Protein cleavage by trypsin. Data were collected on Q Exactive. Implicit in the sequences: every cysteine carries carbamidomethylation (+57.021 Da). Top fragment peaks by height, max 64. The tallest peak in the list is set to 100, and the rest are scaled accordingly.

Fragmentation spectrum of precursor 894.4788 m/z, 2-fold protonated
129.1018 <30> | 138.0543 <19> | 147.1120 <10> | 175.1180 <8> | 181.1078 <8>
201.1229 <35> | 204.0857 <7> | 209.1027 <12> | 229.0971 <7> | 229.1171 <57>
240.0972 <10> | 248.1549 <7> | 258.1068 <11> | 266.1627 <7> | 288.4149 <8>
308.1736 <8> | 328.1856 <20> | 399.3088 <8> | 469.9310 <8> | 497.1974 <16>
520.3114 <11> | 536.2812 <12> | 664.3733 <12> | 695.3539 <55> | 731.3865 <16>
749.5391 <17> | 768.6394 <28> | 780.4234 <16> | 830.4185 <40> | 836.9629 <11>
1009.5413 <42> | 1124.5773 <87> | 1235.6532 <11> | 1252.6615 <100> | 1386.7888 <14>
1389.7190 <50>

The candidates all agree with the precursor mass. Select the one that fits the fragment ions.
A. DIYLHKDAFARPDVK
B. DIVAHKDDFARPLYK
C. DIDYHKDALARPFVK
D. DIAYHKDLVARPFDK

Choice B, DIVAHKDDFARPLYK. Matched b and y fragment ions: 4 for A, 12 for B, 4 for C and 4 for D.

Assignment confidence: 99%
Fragment matches: [(147.1120, "y1"), (520.3114, "y4"), (1009.5413, "y8"), (1124.5773, "y9"), (1252.6615, "y10"), (1389.7190, "y11"), (780.4234, "y13(2+)"), (836.9629, "y14(2+)"), (229.1171, "b2"), (328.1856, "b3"), (536.2812, "b5"), (664.3733, "b6"), (129.1018, "y1-H2O"), (201.1229, "a2"), (181.1078, "internal AH-CO"), (209.1027, "internal AH")]